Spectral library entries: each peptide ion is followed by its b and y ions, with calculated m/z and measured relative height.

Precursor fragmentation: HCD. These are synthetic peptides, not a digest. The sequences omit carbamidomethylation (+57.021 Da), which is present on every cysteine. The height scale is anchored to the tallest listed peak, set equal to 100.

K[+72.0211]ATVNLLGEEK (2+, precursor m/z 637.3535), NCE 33
- 147.113 <13%> = y1+
- 272.160 <41%> = b2+
- 276.155 <16%> = y2+
- 350.205 <2%> = b6++
- 373.208 <36%> = b3+
- 405.198 <6%> = y3+
- 462.219 <49%> = y4+
- 472.277 <3%> = b4+
- 575.304 <32%> = y5+
- 586.320 <3%> = b5+
- 688.388 <20%> = y6+
- 699.404 <5%> = b6+
- 802.430 <49%> = y7+
- 901.499 <29%> = y8+
- 1002.547 <100%> = y9+
- 1073.584 <39%> = y10+

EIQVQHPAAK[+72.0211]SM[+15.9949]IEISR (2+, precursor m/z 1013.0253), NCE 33
- 175.119 <11%> = y1+
- 243.134 <7%> = b2+
- 262.151 <7%> = y2+
- 371.193 <69%> = b3+
- 375.235 <13%> = y3+
- 470.261 <25%> = b4+
- 504.278 <8%> = y4+
- 598.320 <12%> = b5+
- 617.362 <6%> = y5+
- 645.840 <9%> = y11++
- 714.369 <13%> = y12++
- 735.378 <31%> = b6+
- 778.398 <2%> = y13++
- 827.933 <4%> = y14++
- 832.431 <3%> = b7+
- 851.429 <13%> = y7+
- 891.962 <4%> = y15++
- 903.468 <4%> = b8+
- 948.504 <1%> = y16++
- 974.505 <5%> = b9+
- 1051.545 <5%> = y8+
- 1122.582 <8%> = y9+
- 1174.621 <5%> = b10+
- 1193.620 <9%> = y10+
- 1261.654 <2%> = b11+
- 1290.672 <100%> = y11+
- 1408.689 <1%> = b12+
- 1427.731 <22%> = y12+
- 1555.790 <10%> = y13+
- 1654.858 <2%> = y14+

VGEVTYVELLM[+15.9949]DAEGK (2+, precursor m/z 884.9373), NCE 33
- 147.113 <4%> = y1+
- 157.097 <31%> = b2+
- 204.134 <14%> = y2+
- 286.140 <100%> = b3+
- 333.177 <9%> = y3+
- 385.208 <14%> = b4+
- 404.214 <17%> = y4+
- 486.256 <4%> = b5+
- 519.241 <19%> = y5+
- 649.319 <8%> = b6+
- 666.276 <25%> = y6+
- 748.388 <2%> = b7+
- 779.360 <24%> = y7+
- 877.430 <2%> = b8+
- 892.444 <24%> = y8+
- 990.514 <1%> = b9+
- 1021.487 <42%> = y9+
- 1120.555 <38%> = y10+
- 1283.619 <27%> = y11+
- 1384.667 <32%> = y12+
- 1483.735 <3%> = y13+
- 1612.777 <1%> = y14+

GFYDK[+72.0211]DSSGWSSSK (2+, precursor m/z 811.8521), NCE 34
- 147.113 <14%> = y1+
- 205.097 <33%> = b2+
- 234.145 <23%> = y2+
- 321.177 <33%> = y3+
- 368.160 <9%> = b3+
- 408.209 <67%> = y4+
- 483.187 <8%> = b4+
- 570.762 <13%> = y10++
- 594.288 <22%> = y5+
- 651.310 <39%> = y6+
- 683.304 <3%> = b5+
- 709.807 <5%> = y12++
- 738.342 <28%> = y7+
- 825.374 <69%> = y8+
- 940.401 <100%> = y9+
- 1140.517 <37%> = y10+
- 1255.544 <60%> = y11+
- 1418.607 <16%> = y12+

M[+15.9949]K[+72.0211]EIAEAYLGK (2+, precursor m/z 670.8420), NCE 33
- 147.113 <40%> = y1+
- 204.134 <95%> = y2+
- 317.218 <76%> = y3+
- 348.159 <84%> = b2+
- 477.201 <78%> = b3+
- 480.282 <45%> = y4+
- 551.319 <34%> = y5+
- 590.285 <15%> = b4+
- 680.361 <34%> = y6+
- 751.398 <100%> = y7+
- 790.365 <12%> = b6+
- 861.402 <17%> = b7+
- 864.483 <84%> = y8+
- 993.525 <85%> = y9+
- 1193.641 <17%> = y10+

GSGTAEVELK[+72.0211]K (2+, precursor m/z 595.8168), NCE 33
- 145.061 <18%> = b2+
- 147.113 <30%> = y1+
- 202.082 <5%> = b3+
- 303.130 <14%> = b4+
- 344.716 <1%> = y5++
- 347.229 <70%> = y2+
- 374.167 <6%> = b5+
- 444.755 <2%> = y7++
- 460.313 <45%> = y3+
- 503.210 <3%> = b6+
- 589.356 <61%> = y4+
- 602.278 <2%> = b7+
- 688.424 <86%> = y5+
- 731.321 <2%> = b8+
- 817.467 <94%> = y6+
- 888.504 <100%> = y7+
- 989.551 <15%> = y8+
- 1046.573 <24%> = y9+

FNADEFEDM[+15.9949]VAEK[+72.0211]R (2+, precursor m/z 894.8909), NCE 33
- 175.119 <50%> = y1+
- 262.119 <100%> = b2+
- 333.156 <21%> = b3+
- 375.235 <62%> = y2+
- 448.183 <13%> = b4+
- 504.278 <19%> = y3+
- 575.315 <39%> = y4+
- 577.225 <14%> = b5+
- 674.383 <34%> = y5+
- 821.419 <18%> = y6+
- 936.445 <37%> = y7+
- 1065.488 <38%> = y8+
- 1212.557 <32%> = y9+
- 1341.599 <13%> = y10+
- 1456.626 <17%> = y11+

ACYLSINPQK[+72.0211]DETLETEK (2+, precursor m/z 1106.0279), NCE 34
- 147.113 <19%> = y1+
- 377.203 <19%> = y3+
- 506.246 <15%> = y4+
- 619.330 <18%> = y5+
- 695.341 <14%> = y11++
- 720.377 <14%> = y6+
- 849.420 <21%> = y7+
- 964.447 <26%> = y8+
- 1164.563 <27%> = y9+
- 1389.674 <100%> = y11+
- 1503.717 <36%> = y12+
- 1616.801 <13%> = y13+
- 1703.833 <18%> = y14+

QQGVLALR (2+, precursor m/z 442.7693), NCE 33
- 175.119 <51%> = y1+
- 236.666 <1%> = y4++
- 257.124 <2%> = b2+
- 288.203 <13%> = y2+
- 314.146 <1%> = b3+
- 359.240 <38%> = y3+
- 472.324 <83%> = y4+
- 571.393 <10%> = y5+
- 628.414 <100%> = y6+
- 710.420 <1%> = b7+
- 756.473 <9%> = y7+